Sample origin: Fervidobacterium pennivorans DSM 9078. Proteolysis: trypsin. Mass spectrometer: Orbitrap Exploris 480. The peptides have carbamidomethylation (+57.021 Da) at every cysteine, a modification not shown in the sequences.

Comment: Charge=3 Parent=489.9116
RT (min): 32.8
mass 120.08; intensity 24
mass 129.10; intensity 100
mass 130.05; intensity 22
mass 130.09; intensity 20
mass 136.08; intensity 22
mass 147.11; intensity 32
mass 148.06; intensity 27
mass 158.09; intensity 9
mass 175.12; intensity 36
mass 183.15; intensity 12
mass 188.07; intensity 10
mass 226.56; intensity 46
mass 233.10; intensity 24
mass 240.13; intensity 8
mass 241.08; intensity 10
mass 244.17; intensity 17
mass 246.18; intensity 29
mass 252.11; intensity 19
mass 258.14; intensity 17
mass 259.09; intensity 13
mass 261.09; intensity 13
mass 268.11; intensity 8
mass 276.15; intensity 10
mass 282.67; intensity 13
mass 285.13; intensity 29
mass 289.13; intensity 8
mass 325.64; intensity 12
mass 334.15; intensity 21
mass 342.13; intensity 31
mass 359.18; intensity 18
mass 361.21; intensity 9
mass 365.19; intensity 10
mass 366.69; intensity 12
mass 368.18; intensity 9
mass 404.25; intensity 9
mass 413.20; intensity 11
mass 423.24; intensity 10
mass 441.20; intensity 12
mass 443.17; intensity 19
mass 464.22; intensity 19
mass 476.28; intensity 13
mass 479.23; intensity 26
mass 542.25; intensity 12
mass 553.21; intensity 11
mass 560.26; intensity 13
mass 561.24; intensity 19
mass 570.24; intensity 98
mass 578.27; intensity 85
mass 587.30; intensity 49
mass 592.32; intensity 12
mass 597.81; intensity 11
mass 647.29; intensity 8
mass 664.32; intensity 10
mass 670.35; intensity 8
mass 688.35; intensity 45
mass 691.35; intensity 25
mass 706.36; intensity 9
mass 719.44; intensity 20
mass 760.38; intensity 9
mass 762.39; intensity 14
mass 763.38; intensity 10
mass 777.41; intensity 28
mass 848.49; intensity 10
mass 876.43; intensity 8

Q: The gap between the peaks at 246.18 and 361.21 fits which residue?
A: Taking the difference yields 115.03, in agreement with aspartate (D), residue mass 115.03.

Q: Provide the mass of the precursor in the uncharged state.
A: 1466.713 Da [(m/z − 1.00728) × 3].

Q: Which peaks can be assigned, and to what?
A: 120.08 imm(F) | 129.10 y_1-H2O | 130.09 y_1-NH3 | 147.11 y_1 | 246.18 y_2 | 285.13 b_2 | 325.64 b_6-NH3++ | 334.15 b_6++ | 361.21 y_3 | 441.20 internal PEDV | 443.17 internal TPED | 542.25 a_5 | 553.21 b_5-NH3 | 570.24 b_5 | 587.30 y_5 | 670.35 y_6-H2O | 688.35 y_6

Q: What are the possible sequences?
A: FHNGNPLTPEDVK, near certain

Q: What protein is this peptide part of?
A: ABC-type dipeptide transport system, periplasmic component (Ferpe_0304, H9UAA2), residues 102 to 114.